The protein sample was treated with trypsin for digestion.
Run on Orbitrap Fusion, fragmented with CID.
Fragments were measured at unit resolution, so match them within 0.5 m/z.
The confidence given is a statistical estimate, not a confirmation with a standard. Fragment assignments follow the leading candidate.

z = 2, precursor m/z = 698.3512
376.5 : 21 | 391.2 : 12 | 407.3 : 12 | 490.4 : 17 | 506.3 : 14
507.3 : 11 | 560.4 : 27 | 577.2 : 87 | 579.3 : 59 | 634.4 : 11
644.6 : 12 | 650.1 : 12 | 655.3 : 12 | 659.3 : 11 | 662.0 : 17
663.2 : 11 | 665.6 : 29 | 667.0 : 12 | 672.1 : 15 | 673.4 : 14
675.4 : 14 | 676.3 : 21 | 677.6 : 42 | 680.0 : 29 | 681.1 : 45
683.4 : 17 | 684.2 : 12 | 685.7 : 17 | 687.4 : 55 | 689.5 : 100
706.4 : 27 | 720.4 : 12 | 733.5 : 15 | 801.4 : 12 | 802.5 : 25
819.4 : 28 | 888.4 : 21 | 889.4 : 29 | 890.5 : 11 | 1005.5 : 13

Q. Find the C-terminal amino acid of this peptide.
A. Lysine, symbol K.

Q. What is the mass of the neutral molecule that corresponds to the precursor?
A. 1394.688 Da, where the mass equals 2 times (m/z − 1.00728).

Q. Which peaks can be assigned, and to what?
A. y1 +K[TMT6plex] (376.5); y2 +N (490.4); y4 +ES (706.4); y7 +GEL (1005.5); b3 +NEF (391.2); b8-H2O (888.4); b8-NH3 (889.4); y3-NH3 or b5-NH3 (560.4); b5 or y3 (577.2); b7-H2O or y5-H2O (801.4); y5-NH3 or b7-NH3 (802.5); y5 or b7 (819.4); precursor-H2O(2+) (689.5); b8-NH3 M+1 (890.5)

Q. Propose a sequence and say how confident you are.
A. NEFGELESNK[TMT6plex]
How sure: 99%

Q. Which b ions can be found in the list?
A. b3.

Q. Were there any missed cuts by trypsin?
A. It has none.

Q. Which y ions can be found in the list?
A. y1, y2, y4 and y7.